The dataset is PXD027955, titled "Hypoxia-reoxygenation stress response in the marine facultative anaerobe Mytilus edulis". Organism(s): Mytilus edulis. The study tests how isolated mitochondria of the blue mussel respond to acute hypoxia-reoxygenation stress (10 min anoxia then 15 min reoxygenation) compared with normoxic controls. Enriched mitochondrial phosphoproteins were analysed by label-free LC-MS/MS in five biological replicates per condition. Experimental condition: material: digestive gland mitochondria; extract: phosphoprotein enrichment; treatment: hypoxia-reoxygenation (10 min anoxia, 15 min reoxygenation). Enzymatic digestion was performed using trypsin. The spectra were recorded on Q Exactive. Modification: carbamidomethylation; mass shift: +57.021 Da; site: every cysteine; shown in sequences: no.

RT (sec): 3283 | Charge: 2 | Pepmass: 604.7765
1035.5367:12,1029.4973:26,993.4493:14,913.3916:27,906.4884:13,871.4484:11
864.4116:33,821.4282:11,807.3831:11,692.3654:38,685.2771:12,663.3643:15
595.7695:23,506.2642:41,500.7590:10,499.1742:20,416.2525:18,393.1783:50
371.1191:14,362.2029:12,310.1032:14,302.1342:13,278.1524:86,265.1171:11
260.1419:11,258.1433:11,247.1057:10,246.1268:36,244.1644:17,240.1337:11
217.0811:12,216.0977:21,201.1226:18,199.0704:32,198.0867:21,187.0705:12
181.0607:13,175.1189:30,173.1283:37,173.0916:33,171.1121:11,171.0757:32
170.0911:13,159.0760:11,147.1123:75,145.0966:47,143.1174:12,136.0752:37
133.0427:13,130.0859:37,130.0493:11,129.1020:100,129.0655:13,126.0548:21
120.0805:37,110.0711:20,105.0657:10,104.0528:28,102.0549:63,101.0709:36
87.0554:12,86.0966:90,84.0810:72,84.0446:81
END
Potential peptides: {"QSEGDSVIDMK": 0.99}
PTMs: none; Formula: C48H81N13O21S; Theoretical neutral mass: 1207.5391 Da; Cleavages seen: 8 of 10; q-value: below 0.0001; Precursor neutral mass: 1207.538 Da; Order not fixed by the main ion series: Q1-S2, S6-V7
Assigned peaks:
  84.0446 Imm-E-H2O
  84.0810 Imm-K-NH3
  86.0966 Imm-L/I
  101.0709 a1
  102.0549 Imm-E
  104.0528 Imm-M
  129.1020 y1-H2O
  130.0859 y1-NH3
  147.1123 y1
  198.0867 b2-H2O
  199.0704 b2-NH3
  216.0977 b2
  260.1419 y2-H2O
  278.1524 y2
  302.1342 int(DSV)
  393.1783 y3
  499.1742 b5-H2O
  506.2642 y4
  595.7695 prec-H2O 2+
  685.2771 b7-H2O
  692.3654 y6
  807.3831 y7
  864.4116 y8
  913.3916 b9-H2O
  993.4493 y9